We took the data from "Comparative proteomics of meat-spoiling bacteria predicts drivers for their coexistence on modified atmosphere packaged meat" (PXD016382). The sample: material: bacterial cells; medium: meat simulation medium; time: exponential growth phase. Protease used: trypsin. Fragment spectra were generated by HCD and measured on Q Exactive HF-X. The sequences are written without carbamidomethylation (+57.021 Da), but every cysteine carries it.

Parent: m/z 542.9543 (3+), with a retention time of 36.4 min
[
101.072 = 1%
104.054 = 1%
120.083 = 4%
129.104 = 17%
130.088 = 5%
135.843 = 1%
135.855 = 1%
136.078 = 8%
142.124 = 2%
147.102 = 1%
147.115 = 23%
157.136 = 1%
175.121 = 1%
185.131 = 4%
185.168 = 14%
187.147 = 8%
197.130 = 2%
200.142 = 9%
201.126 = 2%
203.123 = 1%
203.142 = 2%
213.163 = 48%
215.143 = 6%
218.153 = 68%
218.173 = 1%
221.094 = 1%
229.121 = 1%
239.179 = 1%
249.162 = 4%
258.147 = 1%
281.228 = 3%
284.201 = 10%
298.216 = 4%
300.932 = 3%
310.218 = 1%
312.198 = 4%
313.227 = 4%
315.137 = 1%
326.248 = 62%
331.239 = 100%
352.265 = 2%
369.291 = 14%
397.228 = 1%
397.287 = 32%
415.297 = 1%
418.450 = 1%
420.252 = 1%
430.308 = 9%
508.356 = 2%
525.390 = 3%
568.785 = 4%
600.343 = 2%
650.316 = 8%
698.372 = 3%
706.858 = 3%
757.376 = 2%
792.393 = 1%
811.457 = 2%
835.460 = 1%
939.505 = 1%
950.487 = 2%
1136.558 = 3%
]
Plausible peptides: {"ITLYGEDEASKATTK": "90%"}
Modified residues: none
Chemical formula: C70H115N17O27
Calculated mass: 1625.8148 Da
Mass error: +16.1 ppm
Explained intensity: 18%
Bond coverage: 8 of 14
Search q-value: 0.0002
Protein's organism: Brochothrix thermosphacta
Stretches of unproven order: G5-E6, E8-K11, A12-T14
What each peak is: 147.115 is y1 | 420.252 is y4 | 835.460 is y8 | 950.487 is y9 | 1136.558 is y11 | 568.785 is y11^2+ | 650.316 is y12^2+ | 706.858 is y13^2+ | 757.376 is y14^2+ | 215.143 is b2 | 792.393 is b7 | 129.104 is y1-H2O | 130.088 is y1-NH3 | 197.130 is b2-H2O | 310.218 is b3-H2O | 187.147 is a2 | 136.078 is immonium Y